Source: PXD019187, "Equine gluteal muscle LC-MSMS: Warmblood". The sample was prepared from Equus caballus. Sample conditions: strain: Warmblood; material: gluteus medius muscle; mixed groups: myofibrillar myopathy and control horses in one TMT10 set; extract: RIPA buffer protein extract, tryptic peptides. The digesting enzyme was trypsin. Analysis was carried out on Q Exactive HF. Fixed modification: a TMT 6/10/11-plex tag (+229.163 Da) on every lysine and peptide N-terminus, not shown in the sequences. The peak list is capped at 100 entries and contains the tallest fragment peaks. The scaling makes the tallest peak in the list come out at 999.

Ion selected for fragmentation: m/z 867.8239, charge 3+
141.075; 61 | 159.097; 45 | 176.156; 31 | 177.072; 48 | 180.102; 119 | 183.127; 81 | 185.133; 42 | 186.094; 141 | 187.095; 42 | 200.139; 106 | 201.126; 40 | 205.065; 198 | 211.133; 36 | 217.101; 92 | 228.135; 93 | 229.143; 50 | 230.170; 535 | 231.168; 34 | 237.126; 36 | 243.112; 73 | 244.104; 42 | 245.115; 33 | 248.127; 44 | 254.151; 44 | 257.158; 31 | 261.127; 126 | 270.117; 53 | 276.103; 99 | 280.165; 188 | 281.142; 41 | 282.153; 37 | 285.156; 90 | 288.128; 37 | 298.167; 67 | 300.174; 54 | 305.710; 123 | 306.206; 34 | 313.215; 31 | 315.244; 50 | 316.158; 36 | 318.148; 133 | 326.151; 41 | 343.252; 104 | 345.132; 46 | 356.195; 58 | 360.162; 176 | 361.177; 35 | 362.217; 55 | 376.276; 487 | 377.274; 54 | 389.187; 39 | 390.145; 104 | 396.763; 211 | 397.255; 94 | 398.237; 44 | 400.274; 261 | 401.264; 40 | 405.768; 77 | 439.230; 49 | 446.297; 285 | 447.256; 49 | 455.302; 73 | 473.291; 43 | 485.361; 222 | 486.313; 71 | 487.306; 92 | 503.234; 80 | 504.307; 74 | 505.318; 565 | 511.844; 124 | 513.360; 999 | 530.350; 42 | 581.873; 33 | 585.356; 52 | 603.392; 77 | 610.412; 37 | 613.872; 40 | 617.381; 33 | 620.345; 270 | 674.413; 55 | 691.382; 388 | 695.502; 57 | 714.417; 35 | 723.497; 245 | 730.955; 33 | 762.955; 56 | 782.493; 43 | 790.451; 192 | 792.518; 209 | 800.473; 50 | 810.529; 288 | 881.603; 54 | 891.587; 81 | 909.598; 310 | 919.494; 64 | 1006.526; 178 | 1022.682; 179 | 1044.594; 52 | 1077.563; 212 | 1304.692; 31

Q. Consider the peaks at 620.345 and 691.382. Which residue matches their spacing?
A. Observed difference: 71.037. Matching residue: alanine (A). Residue mass: 71.037.

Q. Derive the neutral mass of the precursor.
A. 2600.450 Da, which is the difference m/z − 1.00728 multiplied by 3.

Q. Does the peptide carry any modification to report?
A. Yes, the peptide is modified: oxidation on M9.

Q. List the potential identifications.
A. LGIPISVLM[+15.9949]GANIASEVADEK
How sure: near certain, 99%

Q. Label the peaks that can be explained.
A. 200.139 int NI-CO | 205.065 int M[+15.9949]G | 228.135 int NI | 230.170 cleaved tag | 261.127 int LM[+15.9949] | 276.103 int M[+15.9949]GA | 318.148 int LM[+15.9949]G | 343.252 b1 | 356.195 int GANI | 376.276 y1 | 389.187 int LM[+15.9949]GA | 390.145 int M[+15.9949]GAN | 400.274 b2 | 485.361 a3 | 487.306 y2-H2O | 505.318 y2 | 513.360 b3 | 610.412 b4 | 620.345 y3 | 691.382 y4 | 695.502 a5 | 723.497 b5 | 790.451 y5 | 792.518 b6-H2O | 810.529 b6 | 881.603 a7 | 891.587 b7-H2O | 909.598 b7 | 919.494 y6 | 1006.526 y7 | 1022.682 b8 | 1077.563 y8 | 1304.692 y10

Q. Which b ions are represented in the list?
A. b1, b2, b3, b4, b5, b6, b7 and b8.

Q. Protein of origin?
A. Glycerol-3-phosphate dehydrogenase [NAD(+)] (GPD1, A0A3Q2HV72), residues 140 to 160.